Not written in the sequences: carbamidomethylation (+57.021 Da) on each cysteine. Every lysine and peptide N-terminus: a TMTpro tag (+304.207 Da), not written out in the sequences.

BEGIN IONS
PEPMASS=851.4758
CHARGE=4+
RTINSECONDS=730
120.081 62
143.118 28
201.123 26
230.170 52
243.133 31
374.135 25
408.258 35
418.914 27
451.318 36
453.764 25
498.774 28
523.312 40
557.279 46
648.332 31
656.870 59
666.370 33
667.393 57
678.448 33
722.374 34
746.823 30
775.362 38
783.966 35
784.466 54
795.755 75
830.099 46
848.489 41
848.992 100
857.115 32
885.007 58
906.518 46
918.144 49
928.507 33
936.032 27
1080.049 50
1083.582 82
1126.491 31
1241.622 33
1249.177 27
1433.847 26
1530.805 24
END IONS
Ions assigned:
848.99: b10²⁺
667.39: y3
784.47: b9²⁺
906.52: y6
451.32: y1
1249.18: b17²⁺
453.76: y6²⁺
Top hit: AKPYEGSILEADCDILIPAASEK
Reliability: 0.60
Alternatives: none of these (0.40)
Precursor neutral mass: 3401.874 Da

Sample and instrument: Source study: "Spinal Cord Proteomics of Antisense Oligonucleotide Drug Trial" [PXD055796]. The sample was obtained from Homo sapiens. Post-mortem spinal cord tissue from C9orf72 ALS patients treated with the antisense oligonucleotide BIIB078, untreated C9orf72 ALS cases and controls was profiled by global proteomics to assess target engagement and proteome changes. Samples were TMT-multiplexed in two batches, each fractionated offline by high-pH reversed-phase chromatography. Experimental condition: run type: fraction series; material: spinal cord tissue; extract: high-pH reversed-phase peptide fraction; fraction: 06. Proteins were subjected to digestion with trypsin. Instrument used: Orbitrap Astral. Fragmentation used: HCD.